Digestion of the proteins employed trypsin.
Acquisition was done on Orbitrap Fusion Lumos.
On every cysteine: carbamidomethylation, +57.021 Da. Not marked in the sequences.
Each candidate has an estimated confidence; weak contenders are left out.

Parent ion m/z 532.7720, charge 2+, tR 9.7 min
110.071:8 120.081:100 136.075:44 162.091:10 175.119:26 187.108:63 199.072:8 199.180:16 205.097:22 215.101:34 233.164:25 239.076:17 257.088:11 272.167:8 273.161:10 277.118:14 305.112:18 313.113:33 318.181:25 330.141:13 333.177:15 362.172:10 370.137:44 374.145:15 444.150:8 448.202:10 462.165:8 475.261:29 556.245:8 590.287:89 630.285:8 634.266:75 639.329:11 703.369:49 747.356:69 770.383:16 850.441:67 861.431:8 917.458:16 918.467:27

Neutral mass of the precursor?
Take the m/z, subtract 1.00728, multiply what remains by 2, and you get 1063.529 Da.

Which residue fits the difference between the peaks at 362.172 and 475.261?
The observed gap, 113.089, agrees with the residue mass of leucine or isoleucine (L/I), 113.084.

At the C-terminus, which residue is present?
Arginine [R].

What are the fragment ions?
ion	m/z
F immonium	120.08
y1	175.12
a2	187.11
b2	215.10
b3	362.17
b4	475.26
b5	590.29
y7	703.37
y8	850.44

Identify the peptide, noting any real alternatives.
DVFIDSGGVR
ID confidence: 99%

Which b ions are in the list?
b2, b3, b4 and b5.